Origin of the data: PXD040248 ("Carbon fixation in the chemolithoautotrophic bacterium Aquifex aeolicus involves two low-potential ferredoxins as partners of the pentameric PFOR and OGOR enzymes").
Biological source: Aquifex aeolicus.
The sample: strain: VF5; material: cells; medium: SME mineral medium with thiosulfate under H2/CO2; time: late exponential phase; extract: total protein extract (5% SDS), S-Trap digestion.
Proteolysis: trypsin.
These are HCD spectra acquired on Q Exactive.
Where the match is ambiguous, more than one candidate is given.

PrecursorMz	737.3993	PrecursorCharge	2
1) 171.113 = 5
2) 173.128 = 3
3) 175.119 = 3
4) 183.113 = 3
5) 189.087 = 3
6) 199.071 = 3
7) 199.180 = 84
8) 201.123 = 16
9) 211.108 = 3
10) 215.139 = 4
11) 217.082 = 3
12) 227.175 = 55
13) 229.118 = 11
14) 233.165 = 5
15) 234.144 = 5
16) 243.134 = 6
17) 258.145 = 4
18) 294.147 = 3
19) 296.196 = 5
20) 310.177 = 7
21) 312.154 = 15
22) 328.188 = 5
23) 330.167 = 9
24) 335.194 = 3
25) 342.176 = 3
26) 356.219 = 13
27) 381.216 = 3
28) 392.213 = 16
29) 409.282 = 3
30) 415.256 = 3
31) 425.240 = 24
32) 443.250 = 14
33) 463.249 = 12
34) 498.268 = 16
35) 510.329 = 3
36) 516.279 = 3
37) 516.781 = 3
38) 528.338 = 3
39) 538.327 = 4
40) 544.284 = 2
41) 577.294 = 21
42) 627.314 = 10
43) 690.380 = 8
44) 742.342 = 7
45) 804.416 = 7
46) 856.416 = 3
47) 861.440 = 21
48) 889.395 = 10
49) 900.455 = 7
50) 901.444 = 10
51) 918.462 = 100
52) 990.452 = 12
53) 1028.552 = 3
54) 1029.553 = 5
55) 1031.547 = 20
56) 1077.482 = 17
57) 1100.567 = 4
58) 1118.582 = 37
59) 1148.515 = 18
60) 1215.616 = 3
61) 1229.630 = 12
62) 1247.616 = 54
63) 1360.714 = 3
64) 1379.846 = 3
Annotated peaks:
918.46: y10
199.18: a2
227.18: b2
1247.62: y13
1118.58: y12
425.24: b4-18
861.44: y9
577.29: y6
1031.55: y11
392.21: y4
201.12: int(SL)
312.15: int(IES-18)
443.25: b4
356.22: b3
463.25: y5
1229.63: y13-18
901.44: y10-17
330.17: int(IES)
690.38: y7
900.46: y10-18
804.42: y8
243.13: int(IE)
171.11: int(LG)
234.14: y2
215.14: int(IE-28)
538.33: b5-18
1100.57: y12-18
258.15: int(SLG)
199.07: int(ES-18)
173.13: int(SL-28)
342.18: int(NIN)
183.11: int(SL-18)
415.26: a4
217.08: int(ES)
516.78: y11^2+ isotope
189.09: int(TS)
335.19: y3
516.28: y11^2+
1360.71: y14
Possible identities:
1. IIESLGGNINAGTSK, probability 0.99
PTMs: none
Molecular formula: C62H108N18O23
Calculated monoisotopic mass: 1472.7835 Da
Bond coverage: 13 of 14
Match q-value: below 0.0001
Organism: Aquifex aeolicus
Precursor neutral mass: 1472.784 Da
Residues the ladder does not order: S14-K15